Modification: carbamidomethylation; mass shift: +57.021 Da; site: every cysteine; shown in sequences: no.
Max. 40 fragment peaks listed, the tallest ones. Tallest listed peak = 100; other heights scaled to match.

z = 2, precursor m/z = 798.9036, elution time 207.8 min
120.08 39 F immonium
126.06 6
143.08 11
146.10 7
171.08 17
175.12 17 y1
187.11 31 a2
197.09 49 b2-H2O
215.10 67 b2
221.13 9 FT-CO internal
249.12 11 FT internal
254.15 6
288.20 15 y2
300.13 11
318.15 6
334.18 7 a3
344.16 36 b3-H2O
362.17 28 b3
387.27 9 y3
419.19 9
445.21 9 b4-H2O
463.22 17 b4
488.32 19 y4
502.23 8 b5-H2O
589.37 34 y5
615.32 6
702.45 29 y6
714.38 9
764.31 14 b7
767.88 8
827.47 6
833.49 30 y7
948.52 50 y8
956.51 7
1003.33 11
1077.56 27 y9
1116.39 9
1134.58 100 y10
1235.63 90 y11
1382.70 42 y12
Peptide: (+26.02)-TSFTGEDMLTTVLR
P(correct): 85%
Could also be: none
Modifications: an acetaldehyde adduct on the N-terminus | Monoisotopic mass: 1595.7865 Da | Explained intensity: 86% | Cleavages seen: 12 of 13 | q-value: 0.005 | Observed mass: 1595.793 Da | Order taken from the database: T1-S2

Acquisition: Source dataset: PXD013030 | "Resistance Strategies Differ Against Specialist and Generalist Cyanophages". Digestion of the proteins employed trypsin. Tandem mass spectra were obtained on Q Exactive by means of HCD fragmentation.